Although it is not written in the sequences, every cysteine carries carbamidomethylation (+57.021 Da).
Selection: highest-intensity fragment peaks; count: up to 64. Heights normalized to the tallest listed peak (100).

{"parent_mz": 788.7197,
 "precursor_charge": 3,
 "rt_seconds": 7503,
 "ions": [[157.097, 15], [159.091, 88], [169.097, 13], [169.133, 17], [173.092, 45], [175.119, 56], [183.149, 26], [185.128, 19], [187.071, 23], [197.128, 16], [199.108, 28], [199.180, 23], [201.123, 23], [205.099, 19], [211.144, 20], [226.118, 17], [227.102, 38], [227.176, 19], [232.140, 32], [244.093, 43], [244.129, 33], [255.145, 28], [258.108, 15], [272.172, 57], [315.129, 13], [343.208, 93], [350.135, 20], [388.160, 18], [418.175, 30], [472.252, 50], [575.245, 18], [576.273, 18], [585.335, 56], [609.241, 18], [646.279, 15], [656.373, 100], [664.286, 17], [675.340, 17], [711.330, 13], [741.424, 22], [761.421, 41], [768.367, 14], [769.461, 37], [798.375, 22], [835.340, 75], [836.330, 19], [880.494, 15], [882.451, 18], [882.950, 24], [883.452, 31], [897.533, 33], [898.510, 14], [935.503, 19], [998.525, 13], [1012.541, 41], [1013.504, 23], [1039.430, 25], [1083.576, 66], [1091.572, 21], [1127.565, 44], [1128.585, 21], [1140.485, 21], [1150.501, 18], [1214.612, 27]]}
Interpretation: TAAYDAAVSNWMADQLALEAPR, probability 0.90
Modified residues: none; Chemical formula: C103H158N28O34S; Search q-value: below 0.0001; Protein: Bifunctional purine biosynthesis protein PurH (purH, Q5LN38); Protein positions: 184-205; Order not fixed by the main ion series: T1-A2, Y4-W11, D14-Q15
Annotated peaks: 159.09: imm. W, 169.10: int. AP, 173.09: b2, 175.12: y1, 185.13: int. LA, 187.07: int. DA, 226.12: b3-H2O, 244.09: int. DQ, 244.13: b3, 255.15: y2-NH3, 258.11: int. DAA, 272.17: y2, 315.13: int. ADQ, 343.21: y3, 350.14: int. AYD, 388.16: int. SNW, 472.25: y4, 575.25: b6-H2O, 585.34: y5, 646.28: b7-H2O, 656.37: y6, 769.46: y7, 880.49: y8-NH3, 1012.54: y9, 1083.58: y10, 1214.61: y11

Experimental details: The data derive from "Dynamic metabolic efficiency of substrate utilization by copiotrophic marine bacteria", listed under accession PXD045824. Organisms in this study: Alteromonas macleodii and Ruegeria pomeroyi DSS-3. Conditions of this sample: strain: DSS-3; material: cells; medium: glucose + acetate. Digestion protease: trypsin. MS instrument: Orbitrap Fusion.